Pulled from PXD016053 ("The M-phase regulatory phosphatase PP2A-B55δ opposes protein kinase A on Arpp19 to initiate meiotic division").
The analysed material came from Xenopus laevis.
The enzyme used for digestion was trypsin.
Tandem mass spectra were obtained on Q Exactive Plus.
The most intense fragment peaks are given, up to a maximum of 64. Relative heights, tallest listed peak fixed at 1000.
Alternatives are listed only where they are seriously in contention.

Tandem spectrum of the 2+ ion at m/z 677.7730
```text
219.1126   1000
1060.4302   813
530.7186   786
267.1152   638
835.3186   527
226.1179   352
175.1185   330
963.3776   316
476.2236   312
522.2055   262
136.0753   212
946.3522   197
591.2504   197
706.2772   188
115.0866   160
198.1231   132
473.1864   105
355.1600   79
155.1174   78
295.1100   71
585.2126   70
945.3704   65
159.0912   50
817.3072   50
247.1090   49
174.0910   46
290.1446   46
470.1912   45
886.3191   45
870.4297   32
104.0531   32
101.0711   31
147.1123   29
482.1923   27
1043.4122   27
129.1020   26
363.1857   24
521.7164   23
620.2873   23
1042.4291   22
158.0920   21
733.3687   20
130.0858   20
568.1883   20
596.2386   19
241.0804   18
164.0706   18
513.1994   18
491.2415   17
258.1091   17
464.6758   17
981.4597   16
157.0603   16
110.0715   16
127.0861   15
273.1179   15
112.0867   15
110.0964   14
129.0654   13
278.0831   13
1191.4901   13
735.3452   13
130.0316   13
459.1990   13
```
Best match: YMPQEDDWDR
Estimated confidence: almost certain, 99%
Next best: none
Chemical formula: C58H79N15O21S
Mass error: +1.4 ppm
Share of listed intensity explained: 77%
Bond coverage: 9 of 9
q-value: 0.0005
Matched peaks: 101.07 (Imm-Q); 104.05 (Imm-M); 112.09 (Imm-R-NH3); 136.08 (Imm-Y); 158.09 (y1-NH3); 159.09 (Imm-W); 175.12 (y1); 198.12 (PQ-CO internal); 226.12 (PQ internal); 258.11 (QE internal); 267.12 (a2); 273.12 (y2-NH3); 290.14 (y2); 295.11 (b2); 355.16 (PQE internal); 459.20 (y3-NH3); 473.19 (y7-H2O^2+); 476.22 (y3); 482.19 (y7^2+); 521.72 (y8-H2O^2+); 522.21 (y8-NH3^2+); 530.72 (y8^2+); 585.21 (PQEDD internal); 591.25 (y4); 596.24 (y9^2+); 706.28 (y5); 817.31 (y6-H2O); 835.32 (y6); 945.37 (y7-H2O); 946.35 (y7-NH3); 963.38 (y7); 1042.43 (y8-H2O); 1043.41 (y8-NH3); 1060.43 (y8)
Probable second peptide in the scan: M[Oxidation]VSDINNGWQHLEQSEK (3+, m/z 677.65): 147.11 (y1); 247.11 (b2); 363.19 (y3); 491.24 (y4); 620.29 (y5); 733.37 (y6); 870.43 (y7)